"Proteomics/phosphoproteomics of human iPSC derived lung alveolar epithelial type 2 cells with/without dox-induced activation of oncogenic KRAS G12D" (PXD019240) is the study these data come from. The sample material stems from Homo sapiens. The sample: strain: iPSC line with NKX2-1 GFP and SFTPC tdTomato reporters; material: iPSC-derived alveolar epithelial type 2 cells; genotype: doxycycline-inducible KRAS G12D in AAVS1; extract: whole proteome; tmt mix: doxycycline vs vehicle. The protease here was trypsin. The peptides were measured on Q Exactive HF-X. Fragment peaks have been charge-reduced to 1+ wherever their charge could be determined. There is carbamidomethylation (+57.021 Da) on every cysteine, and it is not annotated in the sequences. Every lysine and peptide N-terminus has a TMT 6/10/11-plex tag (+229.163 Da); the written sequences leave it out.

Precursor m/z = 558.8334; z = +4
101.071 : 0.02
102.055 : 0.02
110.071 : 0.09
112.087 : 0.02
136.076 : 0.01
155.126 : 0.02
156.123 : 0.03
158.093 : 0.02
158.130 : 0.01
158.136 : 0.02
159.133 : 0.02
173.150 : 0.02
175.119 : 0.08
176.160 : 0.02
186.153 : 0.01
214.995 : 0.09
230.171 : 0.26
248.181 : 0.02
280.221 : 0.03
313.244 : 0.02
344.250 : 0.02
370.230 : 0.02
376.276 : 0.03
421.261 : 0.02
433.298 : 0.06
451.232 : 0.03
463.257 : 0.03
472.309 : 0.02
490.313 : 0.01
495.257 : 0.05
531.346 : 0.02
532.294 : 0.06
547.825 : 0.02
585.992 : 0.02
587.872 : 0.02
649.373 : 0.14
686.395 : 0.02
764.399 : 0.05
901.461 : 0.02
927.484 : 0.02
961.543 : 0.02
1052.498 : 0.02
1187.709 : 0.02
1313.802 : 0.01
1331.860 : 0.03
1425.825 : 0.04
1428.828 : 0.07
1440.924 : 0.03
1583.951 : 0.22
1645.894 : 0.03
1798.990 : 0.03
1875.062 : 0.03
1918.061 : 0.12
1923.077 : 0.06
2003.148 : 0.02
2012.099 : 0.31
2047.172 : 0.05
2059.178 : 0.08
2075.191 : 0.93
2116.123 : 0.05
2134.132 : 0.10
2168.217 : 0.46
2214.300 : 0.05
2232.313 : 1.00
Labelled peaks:
* 102.06 = imm E
* 110.07 = imm H
* 230.17 = whole tag
* 376.28 = y1
* 433.30 = y2
* 451.23 = y6++
* 490.31 = b8+++
* 649.37 = y4
* 764.40 = y5
* 901.46 = y6
* 1331.86 = b7
* 1583.95 = b9
* 1645.89 = y12
* 2232.31 = precursor
Candidate sequences:
1) KGASATKHDSEGK (0.90)
Modified residues: only the fixed ones | Theoretical neutral mass: 2231.3045 Da | Explained intensity: 38% | Bonds covered: 6 of 12 | Protein: Ankycorbin (RAI14, Q9P0K7) | Residues: 42-54 | Species: Homo sapiens | Residues whose order the peaks leave open: G2-K7, S10-E11